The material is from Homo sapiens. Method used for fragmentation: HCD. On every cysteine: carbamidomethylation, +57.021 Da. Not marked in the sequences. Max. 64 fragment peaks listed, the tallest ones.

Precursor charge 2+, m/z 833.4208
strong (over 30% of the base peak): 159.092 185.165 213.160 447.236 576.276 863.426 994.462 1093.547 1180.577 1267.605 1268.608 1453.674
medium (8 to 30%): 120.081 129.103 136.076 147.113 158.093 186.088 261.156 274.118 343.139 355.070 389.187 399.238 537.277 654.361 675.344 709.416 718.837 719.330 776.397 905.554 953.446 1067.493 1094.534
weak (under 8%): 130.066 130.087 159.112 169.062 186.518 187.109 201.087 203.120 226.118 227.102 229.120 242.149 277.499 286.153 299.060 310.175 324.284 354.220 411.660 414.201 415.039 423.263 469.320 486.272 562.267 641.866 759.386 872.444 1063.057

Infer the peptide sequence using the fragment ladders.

The neutral mass is 1664.827 Da for the 2+ precursor at m/z 833.4208.

y ladder as read from the C-terminus, with water plus a proton (19.018) as the base:
y1 147.113: +128.095 = K
y2 261.156: +114.043 = N
y3 447.236: +186.080 = W
y4 576.276: +129.040 = E
y5 675.344: +99.068 = V
y6 776.397: +101.053 = T
y7 863.426: +87.029 = S
y8 994.462: +131.036 = M
y9 1093.547: +99.085 = V
y10 1180.577: +87.030 = S
y11 1267.605: +87.028 = S
y12 1453.674: +186.069 = W
How far from the last y ion to MH+? 212.16 = a gap, perhaps L/I + V

b-ion ladder, read starting at the N-terminus, from a single proton (1.007):
b2 213.160: +212.153 = a gap, perhaps L/I + V
b3 399.238: +186.078 = W
b4 486.272: +87.034 = S

From these steps alone: [212.153]WSSVMSTVEWNK.

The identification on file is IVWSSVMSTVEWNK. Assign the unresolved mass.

212.153 = IV (calculated 212.152)
Peptide mass: 1664.823 Da (calculated).

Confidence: almost certain, 99%
Peak identities:
- 159.09: imm W
- 1180.58: y10
- 994.46: y8
- 185.17: a2
- 863.43: y7
- 1268.61: y11 isotope
- 1267.61: y11
- 1453.67: y12
- 1093.55: y9
- 447.24: y3
- 213.16: b2
- 576.28: y4
- 776.40: y6
- 129.10: y1-H2O
- 147.11: y1
- 261.16: y2
- 399.24: b3
- 675.34: y5
- 718.84: y12-NH3++
- 274.12: internal WS
- 654.36: b6-H2O
- 872.44: b8-H2O
- 486.27: b4
- 286.15: internal VW
- 229.12: internal VE
- 130.09: y1-NH3
- 187.11: internal SV
- 159.11: internal SV-CO